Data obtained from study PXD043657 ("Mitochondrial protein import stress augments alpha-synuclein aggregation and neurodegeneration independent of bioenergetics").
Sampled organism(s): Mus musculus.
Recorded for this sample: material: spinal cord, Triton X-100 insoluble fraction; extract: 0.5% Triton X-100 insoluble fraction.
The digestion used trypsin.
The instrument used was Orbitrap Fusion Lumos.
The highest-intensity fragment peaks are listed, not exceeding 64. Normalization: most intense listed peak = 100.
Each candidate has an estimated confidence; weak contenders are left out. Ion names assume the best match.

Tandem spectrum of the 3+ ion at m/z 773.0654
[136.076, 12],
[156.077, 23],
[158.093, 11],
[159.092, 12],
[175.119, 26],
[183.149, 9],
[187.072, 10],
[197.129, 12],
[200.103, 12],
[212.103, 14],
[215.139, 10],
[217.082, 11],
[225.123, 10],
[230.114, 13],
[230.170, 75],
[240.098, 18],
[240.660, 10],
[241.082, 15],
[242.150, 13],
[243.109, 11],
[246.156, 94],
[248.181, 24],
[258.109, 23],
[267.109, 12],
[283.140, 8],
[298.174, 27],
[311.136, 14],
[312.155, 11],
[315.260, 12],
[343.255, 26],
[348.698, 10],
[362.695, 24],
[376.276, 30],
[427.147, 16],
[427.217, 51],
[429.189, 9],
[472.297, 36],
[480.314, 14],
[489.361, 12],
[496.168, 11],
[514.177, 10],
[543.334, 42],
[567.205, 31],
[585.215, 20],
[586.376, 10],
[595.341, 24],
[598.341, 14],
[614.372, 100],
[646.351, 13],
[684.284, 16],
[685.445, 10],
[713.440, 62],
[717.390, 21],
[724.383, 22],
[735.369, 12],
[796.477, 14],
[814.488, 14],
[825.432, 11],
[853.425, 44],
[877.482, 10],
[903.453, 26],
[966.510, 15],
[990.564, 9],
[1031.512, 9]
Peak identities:
| m/z | ion |
|---|---|
| 175.119 | y1 +R |
| 246.156 | y2 +A |
| 646.351 | y6 |
| 717.390 | y7 +A |
| 903.453 | y9 +GE |
| 1031.512 | y10 +Q |
| 343.255 | b1 +[TMT6plex]-L |
| 472.297 | b2 +E |
| 543.334 | b3 +A |
| 614.372 | b4 +A |
| 713.440 | b5 +V |
| 814.488 | b6 +T |
| 158.093 | y1-NH3 |
| 796.477 | b6-H2O |
| 315.260 | a1 |
| 586.376 | a4 |
| 685.445 | a5 |
| 240.098 | int GEA-H2O |
| 242.150 | int AAV |
| 258.109 | int GEA |
| 230.170 | cleaved tag |
Plausible peptides: {"[TMT6plex]-LEAAVTQSEQQGEAALTDAR": "very strong, 99%"}
Mods: a TMT 6/10/11-plex tag on the N-terminus
Molecular formula: C93[13C]4H162N27[15N]O37
Theoretical neutral mass: 2316.1760 Da
Error: -0.7 ppm
Species: Mus musculus
Neutral mass: 2316.174 Da